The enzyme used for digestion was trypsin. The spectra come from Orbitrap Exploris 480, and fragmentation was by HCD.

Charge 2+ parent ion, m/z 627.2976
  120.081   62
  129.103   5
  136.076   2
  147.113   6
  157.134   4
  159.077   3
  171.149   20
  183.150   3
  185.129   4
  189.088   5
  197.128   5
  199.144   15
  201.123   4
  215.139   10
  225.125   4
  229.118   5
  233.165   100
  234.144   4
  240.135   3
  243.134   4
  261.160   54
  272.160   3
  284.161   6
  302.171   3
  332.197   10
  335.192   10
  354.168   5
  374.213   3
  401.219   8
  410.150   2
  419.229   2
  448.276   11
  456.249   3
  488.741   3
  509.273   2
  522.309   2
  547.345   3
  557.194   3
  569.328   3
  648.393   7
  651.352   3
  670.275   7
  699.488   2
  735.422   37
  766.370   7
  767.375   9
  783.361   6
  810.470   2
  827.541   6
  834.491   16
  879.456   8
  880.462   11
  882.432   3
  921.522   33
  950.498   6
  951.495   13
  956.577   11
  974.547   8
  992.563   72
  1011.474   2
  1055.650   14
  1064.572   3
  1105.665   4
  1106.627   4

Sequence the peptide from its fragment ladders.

The precursor is at m/z 627.2976, its charge is 2+, and its neutral mass is 1252.581 Da.

From a start of water plus a proton (19.018), the y ions read from the C-terminal end:
y1 147.113: +128.095 = K
y2 261.160: +114.047 = N
y3 410.150: +148.990 = C(+45.99)
y4 557.194: +147.044 = M(+15.99)
y5 670.275: +113.081 = L/I
y6 783.361: +113.086 = L/I
y7 882.432: +99.071 = V
y8 1011.474: +129.042 = E
The last y ion falls 242.11 short of MH+, which corresponds to tentatively E + L/I, or N + Q, order unknown

From these steps alone: {242.11}EVLLM(ox)C(mmts)NK. L = Leu or Ile.

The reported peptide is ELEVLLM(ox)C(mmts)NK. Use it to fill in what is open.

242.11: EL, 242.127 by calculation
The whole peptide comes to 1252.587 Da, against 1252.581 measured.

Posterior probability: 90%
Peak identities:
ion	m/z
y2	261.160
a2	215.139
y5	670.275
y1	147.113
y6	783.361
b3-H2O	354.168
y1-H2O	129.103
b2-H2O	225.125
b2	243.134
y7	882.432
y4	557.194
y3	410.150
y8	1011.474
Apparently also in the isolation window: FLASVSTVLTSK (2+), giving b3 332.197, y3 335.192, b4 419.229, y4 448.276, y5 547.345, y6 648.393, y10 992.563